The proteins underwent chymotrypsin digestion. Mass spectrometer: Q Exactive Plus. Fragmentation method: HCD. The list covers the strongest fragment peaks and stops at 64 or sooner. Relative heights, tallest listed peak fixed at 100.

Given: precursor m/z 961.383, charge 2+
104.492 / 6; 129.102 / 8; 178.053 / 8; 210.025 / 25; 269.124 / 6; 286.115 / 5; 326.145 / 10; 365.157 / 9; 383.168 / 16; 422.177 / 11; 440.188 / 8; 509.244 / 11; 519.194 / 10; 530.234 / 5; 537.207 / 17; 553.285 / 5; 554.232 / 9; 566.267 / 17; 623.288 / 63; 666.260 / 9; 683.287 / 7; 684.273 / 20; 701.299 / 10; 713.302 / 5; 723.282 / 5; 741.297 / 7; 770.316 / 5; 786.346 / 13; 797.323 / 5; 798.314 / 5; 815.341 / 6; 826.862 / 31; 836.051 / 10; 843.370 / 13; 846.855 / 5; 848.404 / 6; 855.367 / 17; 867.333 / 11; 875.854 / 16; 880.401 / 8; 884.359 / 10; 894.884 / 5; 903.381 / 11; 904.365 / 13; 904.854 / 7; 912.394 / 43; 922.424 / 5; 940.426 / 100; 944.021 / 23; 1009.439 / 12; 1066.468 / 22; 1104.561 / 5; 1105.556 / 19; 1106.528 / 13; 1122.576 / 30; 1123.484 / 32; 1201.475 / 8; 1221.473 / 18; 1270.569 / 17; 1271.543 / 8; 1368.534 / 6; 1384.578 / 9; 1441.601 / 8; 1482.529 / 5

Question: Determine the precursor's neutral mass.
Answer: 1920.751 Da, obtained as 2 × (m/z − 1.00728).

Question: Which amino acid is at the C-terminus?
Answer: Tyrosine, i.e. Y.

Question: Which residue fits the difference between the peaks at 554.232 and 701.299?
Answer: The gap amounts to 147.067; the matching residue is phenylalanine (F) at residue mass 147.068.

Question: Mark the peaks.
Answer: 509.244: y5; 566.267: y6; 623.288: y7; 786.346: y8; 843.370: y9; 940.426: y10; 1221.473: y13; 1368.534: y14; 875.854: y19++; 904.365: y20++; 269.124: b4; 326.145: b5; 383.168: b6; 440.188: b7; 554.232: b8; 701.299: b9; 815.341: b11; 1009.439: y11-H3PO4; 1066.468: y12-H3PO4; 1123.484: y13-H3PO4; 1270.569: y14-H3PO4; 826.862: y19-H3PO4++; 867.333: y19-NH3++; 855.367: y20-H3PO4++; 365.157: b6-H2O; 422.177: b7-H2O; 537.207: b8-NH3; 683.287: b9-H2O; 684.273: b9-NH3; 741.297: b10-NH3; 797.323: b11-H2O; 798.314: b11-NH3; 884.359: b12-H3PO4; 912.394: p-H3PO4++; 286.115: internal GGGN; 530.234: internal PGGGNF

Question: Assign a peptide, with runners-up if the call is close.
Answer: GGGPGGGNFGGS(ph)PGYGGGRGGY (prob. 99%)

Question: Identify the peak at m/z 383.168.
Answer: For m/z 383.168, the assignment is b6: the first 6 residues (GGGPGG), charge 1+.

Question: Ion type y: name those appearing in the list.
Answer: y5, y6, y7, y8, y9, y10, y13, y14, y19 and y20.

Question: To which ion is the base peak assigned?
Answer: The identity of the m/z 940.426 peak is y10: the last 10 residues (PGYGGGRGGY), charge 1+.

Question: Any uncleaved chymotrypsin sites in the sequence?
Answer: Total missed: 2 (after F9 and Y15).